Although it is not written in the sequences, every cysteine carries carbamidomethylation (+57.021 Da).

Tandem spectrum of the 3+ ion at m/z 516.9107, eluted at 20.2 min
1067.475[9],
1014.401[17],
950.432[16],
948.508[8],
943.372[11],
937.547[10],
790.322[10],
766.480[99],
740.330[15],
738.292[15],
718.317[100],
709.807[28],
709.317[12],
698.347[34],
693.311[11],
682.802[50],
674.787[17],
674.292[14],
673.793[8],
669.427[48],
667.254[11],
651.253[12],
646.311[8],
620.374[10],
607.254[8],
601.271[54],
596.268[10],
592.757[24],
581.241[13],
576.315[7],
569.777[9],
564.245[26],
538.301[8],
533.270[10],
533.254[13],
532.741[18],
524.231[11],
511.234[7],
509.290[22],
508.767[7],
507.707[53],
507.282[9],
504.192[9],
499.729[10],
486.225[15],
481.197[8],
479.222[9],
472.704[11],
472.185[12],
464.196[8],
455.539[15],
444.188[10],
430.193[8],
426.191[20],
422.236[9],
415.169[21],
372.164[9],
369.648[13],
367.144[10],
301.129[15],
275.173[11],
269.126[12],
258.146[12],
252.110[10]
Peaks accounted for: 275.17 = y2 +QK, 422.24 = y3 +F, 698.35 = y5 +FE, 950.43 = y7 +HD, 532.74 = y8^2+ +N, 601.27 = y9^2+ +H, 682.80 = y10^2+ +Y, 455.54 = y10^3+, 718.32 = y11^2+ +A, 426.19 = b7^2+, 499.73 = b8^2+ +F, 564.25 = b9^2+ +E, 258.15 = y2-NH3, 533.27 = y4-H2O, 524.23 = y8-NH3^2+, 592.76 = y9-NH3^2+, 673.79 = y10-H2O^2+, 674.29 = y10-NH3^2+, 709.32 = y11-H2O^2+, 709.81 = y11-NH3^2+, 511.23 = p-NH3^3+, 252.11 = internal-HN, 301.13 = internal-YH, 372.16 = internal-AYH, 415.17 = internal-YHN, 504.19 = internal-HNHD, 674.79 = y10-NH3^2+ M+1
Best match: LAYHNHDFEFQK
Probability: 99%
Explained intensity: 50%

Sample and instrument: The sample was taken from Flavobacterium sp. F52. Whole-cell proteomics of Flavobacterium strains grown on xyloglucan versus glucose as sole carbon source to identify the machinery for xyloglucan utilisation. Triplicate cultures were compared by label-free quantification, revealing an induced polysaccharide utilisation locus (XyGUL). Sample details: strain: DSM2064 (UW101); material: whole cells; medium: minimal A medium with xyloglucan. Protein digestion was performed with trypsin. The peptides were measured on Orbitrap Fusion.